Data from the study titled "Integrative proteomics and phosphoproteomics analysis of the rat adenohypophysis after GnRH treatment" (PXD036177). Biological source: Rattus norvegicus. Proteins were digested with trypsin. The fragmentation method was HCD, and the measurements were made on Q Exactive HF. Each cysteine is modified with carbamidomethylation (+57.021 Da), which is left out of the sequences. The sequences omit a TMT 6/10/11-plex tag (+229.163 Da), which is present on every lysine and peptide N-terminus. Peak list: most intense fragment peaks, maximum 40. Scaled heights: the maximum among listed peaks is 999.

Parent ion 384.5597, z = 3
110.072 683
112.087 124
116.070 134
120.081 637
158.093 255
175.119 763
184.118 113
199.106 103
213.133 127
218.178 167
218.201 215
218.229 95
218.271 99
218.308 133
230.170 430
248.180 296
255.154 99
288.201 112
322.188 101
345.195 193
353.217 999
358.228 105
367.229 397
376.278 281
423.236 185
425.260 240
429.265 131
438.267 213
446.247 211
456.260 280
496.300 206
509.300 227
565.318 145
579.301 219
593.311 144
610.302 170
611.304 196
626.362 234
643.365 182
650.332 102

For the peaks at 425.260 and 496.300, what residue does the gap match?
The difference is 71.040, which corresponds to alanine (A), residue mass 71.037.

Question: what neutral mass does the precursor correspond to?
M = (m/z − 1.00728) × 3 = 1150.657 Da.

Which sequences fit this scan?
HAAFAHLR 0.99

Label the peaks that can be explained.
110.072: imm(H), 112.087: imm(R-NH3), 120.081: imm(F), 158.093: y1-NH3+, 175.119: y1+, 184.118: b1++, 213.133: y3++, 230.170: tag ion, 255.154: b3++, 288.201: y2+, 322.188: y5++, 367.229: b1+, 425.260: y3+, 438.267: b2+, 496.300: y4+, 509.300: b3+, 643.365: y5+

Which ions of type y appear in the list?
y1, y2, y3, y4 and y5.

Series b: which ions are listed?
b1, b2 and b3.

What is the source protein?
Hexosaminidase D (Hexd, F1LR76), residues 99 to 106 (not unique: other genes encoding it, 1).